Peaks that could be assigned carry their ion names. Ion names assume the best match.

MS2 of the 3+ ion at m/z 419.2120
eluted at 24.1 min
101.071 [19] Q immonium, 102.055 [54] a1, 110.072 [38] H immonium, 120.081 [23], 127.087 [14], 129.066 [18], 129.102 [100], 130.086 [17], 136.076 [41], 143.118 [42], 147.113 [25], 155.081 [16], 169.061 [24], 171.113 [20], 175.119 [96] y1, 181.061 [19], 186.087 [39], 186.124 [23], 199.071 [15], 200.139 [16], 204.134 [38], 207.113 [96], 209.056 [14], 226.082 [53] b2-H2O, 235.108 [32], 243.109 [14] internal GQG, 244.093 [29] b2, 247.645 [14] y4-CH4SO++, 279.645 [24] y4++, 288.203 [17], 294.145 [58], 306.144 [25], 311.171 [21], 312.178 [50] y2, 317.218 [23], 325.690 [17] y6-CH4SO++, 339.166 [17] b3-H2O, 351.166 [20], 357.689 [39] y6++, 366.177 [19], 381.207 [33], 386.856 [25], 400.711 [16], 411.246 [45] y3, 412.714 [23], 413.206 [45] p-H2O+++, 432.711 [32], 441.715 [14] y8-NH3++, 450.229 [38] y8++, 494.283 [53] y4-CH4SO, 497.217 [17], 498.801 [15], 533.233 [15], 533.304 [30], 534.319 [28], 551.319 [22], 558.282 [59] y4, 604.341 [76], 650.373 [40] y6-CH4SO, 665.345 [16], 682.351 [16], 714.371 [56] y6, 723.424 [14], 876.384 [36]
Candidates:
- ENLGQGVM[Oxidation]VHR [very strong]
Precursor mass error: +0.2 ppm; Matched intensity: 40%; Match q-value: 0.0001; Protein match: Epoxide hydrolase 1 (Ephx1, Q9D379); Location: 376-386; Taxon: Mus musculus; Precursor neutral mass: 1254.614 Da

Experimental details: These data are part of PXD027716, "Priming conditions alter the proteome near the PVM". The sample originates from Mus musculus. Methanol-fixed infected cells (2 h post-infection) stained for GBP2 and T. gondii; AutoSTOMP 2-photon photo-biotinylation of target regions; urea/SDS lysis, streptavidin bead enrichment, SDS elution, trypsin digestion; label-free LC-MS/MS on Q Exactive HF. Sample details: strain: T. gondii ME49 expressing GFP and luciferase; material: bone marrow-derived dendritic cells; treatment: Toxoplasma gondii infection; time: 2 h post-infection. Digested with trypsin. MS2 spectra: HCD, acquired on Q Exactive HF.